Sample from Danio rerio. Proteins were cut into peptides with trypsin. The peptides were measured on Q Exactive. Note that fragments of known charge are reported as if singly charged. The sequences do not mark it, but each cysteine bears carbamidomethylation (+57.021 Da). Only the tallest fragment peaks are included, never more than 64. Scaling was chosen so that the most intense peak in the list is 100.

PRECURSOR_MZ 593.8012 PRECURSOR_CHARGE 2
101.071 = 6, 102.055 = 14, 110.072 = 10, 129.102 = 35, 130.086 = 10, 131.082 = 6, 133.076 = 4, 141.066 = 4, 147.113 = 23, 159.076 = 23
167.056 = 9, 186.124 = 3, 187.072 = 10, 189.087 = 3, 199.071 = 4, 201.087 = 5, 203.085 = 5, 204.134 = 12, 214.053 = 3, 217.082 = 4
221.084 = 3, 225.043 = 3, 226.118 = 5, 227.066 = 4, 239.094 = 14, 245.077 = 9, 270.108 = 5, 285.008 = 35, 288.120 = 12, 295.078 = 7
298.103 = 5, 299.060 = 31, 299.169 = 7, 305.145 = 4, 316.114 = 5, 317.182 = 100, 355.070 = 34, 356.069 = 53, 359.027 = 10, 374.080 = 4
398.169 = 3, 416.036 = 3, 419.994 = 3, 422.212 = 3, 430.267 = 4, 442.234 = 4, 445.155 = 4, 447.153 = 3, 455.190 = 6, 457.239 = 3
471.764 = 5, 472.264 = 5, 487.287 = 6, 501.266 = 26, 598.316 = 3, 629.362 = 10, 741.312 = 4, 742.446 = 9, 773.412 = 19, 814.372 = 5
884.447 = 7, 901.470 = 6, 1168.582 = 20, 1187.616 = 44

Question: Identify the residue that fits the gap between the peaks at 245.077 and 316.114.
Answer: It works out to 71.037, which fits alanine (A) (residue mass 71.037).

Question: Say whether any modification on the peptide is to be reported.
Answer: No, none.

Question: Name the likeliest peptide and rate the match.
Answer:
* EDAEIKPQEK [99%]

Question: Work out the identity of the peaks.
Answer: 101.07 is imm Q, 102.06 is a(1), 129.10 is y(1)-18, 130.09 is y(1)-17, 147.11 is y(1), 217.08 is a(2), 227.07 is b(2)-18, 245.08 is b(2), 288.12 is a(3), 298.10 is b(3)-18, 316.11 is b(3), 445.16 is b(4), 471.76 is y(8)^2+, 472.26 is y(8)^2+ isotope, 501.27 is y(4), 629.36 is y(5), 742.45 is y(6)

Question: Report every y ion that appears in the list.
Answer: y1, y4, y5, y6 and y8.

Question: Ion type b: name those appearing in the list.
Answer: b2, b3 and b4.

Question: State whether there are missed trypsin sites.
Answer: None present.